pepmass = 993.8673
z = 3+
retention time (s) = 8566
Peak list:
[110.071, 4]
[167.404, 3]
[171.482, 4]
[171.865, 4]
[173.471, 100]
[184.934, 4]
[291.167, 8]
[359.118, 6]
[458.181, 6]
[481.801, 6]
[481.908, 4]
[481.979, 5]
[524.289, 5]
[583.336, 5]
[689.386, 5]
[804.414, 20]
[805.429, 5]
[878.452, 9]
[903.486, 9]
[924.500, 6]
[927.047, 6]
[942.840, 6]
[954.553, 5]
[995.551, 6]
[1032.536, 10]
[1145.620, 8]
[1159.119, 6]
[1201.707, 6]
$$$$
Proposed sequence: LVPGGLAQSTGLLAVNDEVLEVN(+0.98)GIEVSGK [60%]
Annotated peaks:
291.167	y(3)+
524.289	internal PGGLAQ
689.386	y(7)+
804.414	y(8)+
878.452	y(17)-NH3++
903.486	y(9)+
924.500	b(10)+
1032.536	y(10)+
1145.620	y(11)+

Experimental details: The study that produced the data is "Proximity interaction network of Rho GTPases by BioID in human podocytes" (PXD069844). In terms of species, the sample is from Homo sapiens. The sample: material: immortalized podocytes, streptavidin pulldown. Proteins were subjected to digestion with trypsin. The peptides were measured on Orbitrap Fusion.